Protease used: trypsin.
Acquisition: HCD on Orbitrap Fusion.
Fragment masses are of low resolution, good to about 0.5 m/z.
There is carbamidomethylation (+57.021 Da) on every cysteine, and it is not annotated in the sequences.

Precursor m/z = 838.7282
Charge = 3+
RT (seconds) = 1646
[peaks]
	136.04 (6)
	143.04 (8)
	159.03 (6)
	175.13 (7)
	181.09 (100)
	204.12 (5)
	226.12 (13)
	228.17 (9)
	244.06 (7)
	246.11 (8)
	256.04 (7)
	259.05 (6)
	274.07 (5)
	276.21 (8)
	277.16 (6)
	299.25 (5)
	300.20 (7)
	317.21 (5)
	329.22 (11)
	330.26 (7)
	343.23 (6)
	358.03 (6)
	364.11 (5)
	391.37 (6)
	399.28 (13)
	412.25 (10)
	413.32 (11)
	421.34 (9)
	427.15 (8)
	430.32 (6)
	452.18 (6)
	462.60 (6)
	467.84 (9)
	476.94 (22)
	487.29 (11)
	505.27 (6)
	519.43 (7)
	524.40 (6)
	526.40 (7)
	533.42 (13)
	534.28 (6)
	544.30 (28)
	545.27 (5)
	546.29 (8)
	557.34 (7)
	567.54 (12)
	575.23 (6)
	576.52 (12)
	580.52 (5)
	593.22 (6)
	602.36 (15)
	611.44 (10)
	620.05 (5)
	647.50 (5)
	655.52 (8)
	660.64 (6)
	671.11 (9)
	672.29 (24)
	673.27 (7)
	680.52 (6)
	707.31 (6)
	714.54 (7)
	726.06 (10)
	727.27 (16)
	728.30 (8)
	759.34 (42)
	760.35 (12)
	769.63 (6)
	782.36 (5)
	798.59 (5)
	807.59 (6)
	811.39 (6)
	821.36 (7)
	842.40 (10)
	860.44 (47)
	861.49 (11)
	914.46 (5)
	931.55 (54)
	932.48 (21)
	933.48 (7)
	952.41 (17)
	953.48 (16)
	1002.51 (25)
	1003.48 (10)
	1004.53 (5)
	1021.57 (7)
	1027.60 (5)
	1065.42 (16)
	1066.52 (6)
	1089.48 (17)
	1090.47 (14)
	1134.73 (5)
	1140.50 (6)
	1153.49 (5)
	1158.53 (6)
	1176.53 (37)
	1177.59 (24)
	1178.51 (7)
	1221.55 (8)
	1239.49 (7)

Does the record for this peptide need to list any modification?
No, none to report.

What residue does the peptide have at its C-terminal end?
Arginine, i.e. R.

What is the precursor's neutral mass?
It comes to 2513.163 Da, via (m/z − 1.00728) × 3.

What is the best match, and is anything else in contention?
GLGSHDCPQLSSVSSAATSQGGTGPR
Reliability: firm
Could also be: none

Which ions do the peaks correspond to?
175.13 y1 +R, 329.22 y3 +GP, 430.32 y4 +T, 487.29 y5 +G, 544.30 y6 +G, 672.29 y7 +Q, 759.34 y8 +S, 860.44 y9 +T, 931.55 y10 +A, 1002.51 y11 +A, 1089.48 y12 +S, 1176.53 y13 +S, 228.17 b3 +GLG, 452.18 b5 +SH, 727.27 b7 +DC, 952.41 b9 +PQ, 476.94 b9++, 1065.42 b10 +L, 533.42 b10++, 1239.49 b12 +SS, 412.25 y4-H2O, 842.40 y9-H2O, 914.46 y10-NH3, 1158.53 y13-H2O, 1221.55 b12-H2O, 673.27 y7 M+1, 728.30 b7 M+1, 760.35 y8 M+1, 861.49 y9 M+1, 932.48 y10 M+1, 1003.48 y11 M+1, 1066.52 b10 M+1, 1090.47 y12 M+1, 1177.59 y13 M+1

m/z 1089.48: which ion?
For m/z 1089.48, the assignment is y12: the last 12 residues (SAATSQGGTGPR), charge 1+.

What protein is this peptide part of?
Zinc finger CCCH-type containing, antiviral 1 (A0A8D0X691), residues 296 to 321; the same sequence is also encoded elsewhere (other genes: 11).

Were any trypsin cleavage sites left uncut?
None present.